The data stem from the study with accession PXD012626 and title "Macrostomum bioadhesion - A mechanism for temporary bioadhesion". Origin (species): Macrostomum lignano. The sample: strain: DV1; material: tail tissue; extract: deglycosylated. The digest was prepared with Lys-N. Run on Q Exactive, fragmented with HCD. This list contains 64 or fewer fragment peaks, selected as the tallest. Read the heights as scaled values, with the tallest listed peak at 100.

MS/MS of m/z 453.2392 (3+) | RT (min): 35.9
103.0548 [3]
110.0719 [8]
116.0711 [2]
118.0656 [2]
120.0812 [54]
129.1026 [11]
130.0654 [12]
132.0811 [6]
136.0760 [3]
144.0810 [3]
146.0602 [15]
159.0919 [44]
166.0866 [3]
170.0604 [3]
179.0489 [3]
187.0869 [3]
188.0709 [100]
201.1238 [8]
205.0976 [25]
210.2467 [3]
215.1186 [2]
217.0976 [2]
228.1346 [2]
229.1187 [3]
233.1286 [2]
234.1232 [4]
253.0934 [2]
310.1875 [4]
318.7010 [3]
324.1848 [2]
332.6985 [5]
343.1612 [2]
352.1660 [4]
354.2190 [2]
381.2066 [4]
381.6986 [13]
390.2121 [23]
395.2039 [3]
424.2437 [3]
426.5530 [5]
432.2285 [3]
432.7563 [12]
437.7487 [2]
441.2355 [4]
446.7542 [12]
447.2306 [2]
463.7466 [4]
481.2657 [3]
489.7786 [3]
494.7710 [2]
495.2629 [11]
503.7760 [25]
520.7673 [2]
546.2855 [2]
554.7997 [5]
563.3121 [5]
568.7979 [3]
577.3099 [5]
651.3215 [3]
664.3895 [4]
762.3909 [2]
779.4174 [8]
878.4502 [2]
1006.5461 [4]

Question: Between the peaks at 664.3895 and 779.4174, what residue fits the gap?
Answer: The gap is 115.0279, which matches aspartate (D), residue mass 115.0269.

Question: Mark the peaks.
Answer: 205.0976 y1; 352.1660 y2; 664.3895 b5; 332.6985 b5++; 779.4174 b6; 390.2121 b6++; 446.7542 b7++; 1006.5461 b8; 503.7760 b8++; 577.3099 b9++; 187.0869 y1-H2O; 324.1848 b5-NH3++; 762.3909 b6-NH3; 381.2066 b6-H2O++; 381.6986 b6-NH3++; 437.7487 b7-H2O++; 494.7710 b8-H2O++; 495.2629 b8-NH3++; 568.7979 b9-NH3++; 447.2306 precursor-H2O+++; 201.1238 DI-CO internal; 228.1346 IN internal; 229.1187 DI internal; 253.0934 HD internal; 343.1612 DIN internal; 110.0719 immonium H; 120.0812 immonium F; 159.0919 immonium W

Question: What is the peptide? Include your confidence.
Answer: KERLHDINFW (prob. 99%)